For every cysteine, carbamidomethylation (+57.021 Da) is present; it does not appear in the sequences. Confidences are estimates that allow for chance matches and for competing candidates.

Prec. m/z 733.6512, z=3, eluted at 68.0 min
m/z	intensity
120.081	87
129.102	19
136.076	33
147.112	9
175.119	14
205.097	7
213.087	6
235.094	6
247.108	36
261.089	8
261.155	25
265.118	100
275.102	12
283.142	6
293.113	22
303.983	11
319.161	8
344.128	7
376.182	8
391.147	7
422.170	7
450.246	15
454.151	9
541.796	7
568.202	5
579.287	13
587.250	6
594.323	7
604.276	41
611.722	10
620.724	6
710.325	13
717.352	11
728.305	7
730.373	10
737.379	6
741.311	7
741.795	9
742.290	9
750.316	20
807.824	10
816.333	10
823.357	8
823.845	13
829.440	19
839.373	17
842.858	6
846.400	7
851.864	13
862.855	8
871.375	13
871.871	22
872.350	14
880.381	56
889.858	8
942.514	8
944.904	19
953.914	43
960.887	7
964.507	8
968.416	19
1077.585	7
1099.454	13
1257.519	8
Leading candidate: EYFGGFGEVESIELPMDNK + a calcium ion in place of two protons (+37.947 Da) (site open) (confidence 0.90)
Taxon: Homo sapiens
Observed mass: 2197.932 Da
Peak annotations:
- y1, 147.112
- y2, 261.155
- y3, 376.182
- y5, 604.276
- y6, 717.352
- y7, 846.400
- y14^2, 823.357
- y15^2, 851.864
- y16^2, 880.381
- y17^2, 953.914
- b2, 293.113
- y1-18, 129.102
- y5-17, 587.250
- y13-17^2, 741.311
- y15-18^2, 842.858
- y16-18^2, 871.375
- y16-17^2, 871.871
- y17-18^2, 944.904
- b2-18, 275.102
- b3-18, 422.170
- b9-18, 968.416
- a2, 265.118
- int(FG), 205.097
- int(PMD), 344.128
- immonium F, 120.081
- immonium Y, 136.076

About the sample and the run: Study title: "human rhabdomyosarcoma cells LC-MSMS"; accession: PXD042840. The sample originates from Homo sapiens. Conditions of this sample: strain: RD cell line; EV-A71 strain H; material: cells; medium: DMEM with 2% FBS; treatment: EV-A71 infection + vehicle (PBS); dose: MOI 0.01; time: 24 h. Protease: trypsin. The instrument was Q Exactive HF, and the fragmentation method was HCD.